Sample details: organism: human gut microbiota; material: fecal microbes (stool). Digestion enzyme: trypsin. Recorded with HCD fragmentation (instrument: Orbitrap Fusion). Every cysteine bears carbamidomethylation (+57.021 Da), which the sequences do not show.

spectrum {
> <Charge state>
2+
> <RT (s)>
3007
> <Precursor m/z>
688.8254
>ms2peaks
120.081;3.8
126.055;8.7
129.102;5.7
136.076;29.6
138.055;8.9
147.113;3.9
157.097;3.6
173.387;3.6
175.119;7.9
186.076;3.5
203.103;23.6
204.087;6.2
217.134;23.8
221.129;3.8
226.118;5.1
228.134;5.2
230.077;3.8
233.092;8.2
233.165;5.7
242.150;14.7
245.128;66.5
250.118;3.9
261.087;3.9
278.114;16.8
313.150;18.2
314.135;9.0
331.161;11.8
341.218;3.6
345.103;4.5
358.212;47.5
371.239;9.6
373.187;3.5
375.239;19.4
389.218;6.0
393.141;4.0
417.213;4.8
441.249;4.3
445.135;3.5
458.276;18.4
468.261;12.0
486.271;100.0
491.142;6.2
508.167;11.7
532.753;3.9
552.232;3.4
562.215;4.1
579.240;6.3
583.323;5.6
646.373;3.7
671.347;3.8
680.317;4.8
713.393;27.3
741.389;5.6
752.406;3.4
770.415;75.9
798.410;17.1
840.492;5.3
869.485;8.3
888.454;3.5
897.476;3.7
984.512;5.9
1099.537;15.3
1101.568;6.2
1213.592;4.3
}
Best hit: YNS(+27.99)DVGPSGTPVR, probable, 90%
Modifications: formylation on S3 | Chemical formula: C58H89N17O22 | Theoretical neutral mass: 1375.6368 Da | Mass error: -0.4 ppm | Backbone bonds with an ion: 7 of 12 | Neutral mass: 1375.636 Da | Residues whose order the peaks leave open: Y1-N2, P7-T10, P11-V12
Marked peaks:
mz,ion
136.076,Y immonium
175.119,y1
250.118,a2
261.087,b2-NH3
278.114,b2
345.103,internal-NS(+27.99)D
371.239,y3
393.141,b3
491.142,b4-NH3
508.167,b4
680.317,p-NH3^2
713.393,y7
752.406,y8-H2O
770.415,y8
869.485,y9
984.512,y10
1099.537,y11